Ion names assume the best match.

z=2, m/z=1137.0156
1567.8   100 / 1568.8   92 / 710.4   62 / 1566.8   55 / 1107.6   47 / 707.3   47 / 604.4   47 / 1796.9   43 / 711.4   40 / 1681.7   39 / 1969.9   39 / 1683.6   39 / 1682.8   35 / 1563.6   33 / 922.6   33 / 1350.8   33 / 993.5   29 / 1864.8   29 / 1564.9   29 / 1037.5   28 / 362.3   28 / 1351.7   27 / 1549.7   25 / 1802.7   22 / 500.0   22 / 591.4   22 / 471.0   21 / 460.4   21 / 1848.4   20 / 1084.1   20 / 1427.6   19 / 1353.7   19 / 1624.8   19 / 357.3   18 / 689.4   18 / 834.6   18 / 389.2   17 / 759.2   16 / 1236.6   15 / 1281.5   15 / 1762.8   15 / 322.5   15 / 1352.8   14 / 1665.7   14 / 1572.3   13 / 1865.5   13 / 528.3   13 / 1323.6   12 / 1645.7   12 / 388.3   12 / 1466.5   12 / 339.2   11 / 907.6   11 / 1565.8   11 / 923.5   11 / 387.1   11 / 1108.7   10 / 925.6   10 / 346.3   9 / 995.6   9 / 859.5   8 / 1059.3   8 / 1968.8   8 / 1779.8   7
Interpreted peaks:
| m/z | ion |
|---|---|
| 710.4 | y6+ |
| 922.6 | y8+ +PD |
| 993.5 | y9+ +A |
| 1107.6 | y10+ +N |
| 1236.6 | y11+ +E |
| 1566.8 | y14+ +GC[+57.0215]L |
| 1681.7 | y15+ +D |
| 1796.9 | y16+ +D |
| 707.3 | b4+ |
| 1037.5 | b7+ +GC[+57.0215]L |
| 1351.7 | b10+ +ENA |
| 1563.6 | b12+ +PD |
| 1864.8 | b15+ +TAE |
| 591.4 | y5-H2O+ |
| 1549.7 | y14-NH3+ |
| 1779.8 | y16-NH3+ |
| 925.6 | y17-H2O++ |
| 689.4 | b4-H2O+ |
| 1323.6 | a10+ |
| 923.5 | y8+ isotope |
| 1108.7 | y10+ isotope |
| 1352.8 | b10+ isotope |
| 1682.8 | y15+ isotope |
Candidates:
1. [+304.2054]-TADDGC[+57.0215]LENAPDTAEFSR: near certain, 99%
Modified residues: an iTRAQ 8-plex tag on the N-terminus and carbamidomethylation on C6
Formula: C86[13C]7H145N26[15N]O37S
Theoretical neutral mass: 2272.0221 Da
Error: -2.4 ppm
Bonds covered: 9 of 17
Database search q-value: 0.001
Order not fixed by the main ion series: T1-A2, G5-L7, P11-D12, T13-E15, F16-R18

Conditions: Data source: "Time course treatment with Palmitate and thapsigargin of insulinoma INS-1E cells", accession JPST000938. Species sampled: Rattus rattus. Conditions of this sample: material: INS-1E insulinoma cells; strain: INS-1E. The digesting enzyme was trypsin. The spectra come from LTQ Orbitrap Velos, and fragmentation was by CID. Fragments were measured at unit resolution, so match them within 0.5 m/z.